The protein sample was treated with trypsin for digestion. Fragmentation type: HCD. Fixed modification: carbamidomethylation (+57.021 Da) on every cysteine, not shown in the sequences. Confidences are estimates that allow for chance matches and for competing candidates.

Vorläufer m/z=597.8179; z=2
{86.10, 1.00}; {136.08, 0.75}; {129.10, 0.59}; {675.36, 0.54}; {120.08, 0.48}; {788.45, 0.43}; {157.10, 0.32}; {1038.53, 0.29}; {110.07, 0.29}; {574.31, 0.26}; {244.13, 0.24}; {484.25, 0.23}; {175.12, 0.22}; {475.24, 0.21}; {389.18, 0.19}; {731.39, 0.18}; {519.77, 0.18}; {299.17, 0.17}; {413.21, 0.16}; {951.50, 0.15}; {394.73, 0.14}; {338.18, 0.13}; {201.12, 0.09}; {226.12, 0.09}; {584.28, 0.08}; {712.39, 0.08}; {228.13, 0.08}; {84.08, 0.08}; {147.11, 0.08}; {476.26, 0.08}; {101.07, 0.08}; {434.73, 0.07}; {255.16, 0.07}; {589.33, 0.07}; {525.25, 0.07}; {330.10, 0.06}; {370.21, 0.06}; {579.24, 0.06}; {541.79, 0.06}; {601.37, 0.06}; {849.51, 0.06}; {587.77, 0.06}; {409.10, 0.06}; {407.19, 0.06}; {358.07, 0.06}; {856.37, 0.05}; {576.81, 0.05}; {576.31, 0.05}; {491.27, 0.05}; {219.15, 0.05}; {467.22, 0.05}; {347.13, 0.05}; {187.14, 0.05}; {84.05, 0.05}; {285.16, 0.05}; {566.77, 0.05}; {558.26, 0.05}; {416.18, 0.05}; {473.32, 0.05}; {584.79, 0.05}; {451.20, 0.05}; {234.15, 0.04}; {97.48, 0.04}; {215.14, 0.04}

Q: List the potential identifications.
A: [Carbamyl]-LSYLTVHYR (0.99)

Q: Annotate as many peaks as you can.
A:
ion	m/z
imm(L/I)	86.10
imm(H)	110.07
a1	129.10
imm(Y)	136.08
b1	157.10
y1	175.12
int. LT-CO	187.14
int. TV	201.12
int. LT	215.14
b2-H2O	226.12
b2	244.13
y2	338.18
b3-H2O	389.18
y6++	394.73
b3	407.19
y3	475.24
y7++	476.26
y8++	519.77
y4	574.31
y5	675.36
y6	788.45
y7	951.50
y8	1038.53

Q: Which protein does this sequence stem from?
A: Zinc finger protein 12 (ZNF12, P17014), residues 449 to 457.

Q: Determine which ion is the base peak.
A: For m/z 86.10, the assignment is imm(L/I): the immonium ion of leucine or isoleucine.

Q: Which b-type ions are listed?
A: b1, b2 and b3.

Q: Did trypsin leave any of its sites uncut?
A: No missed cleavages.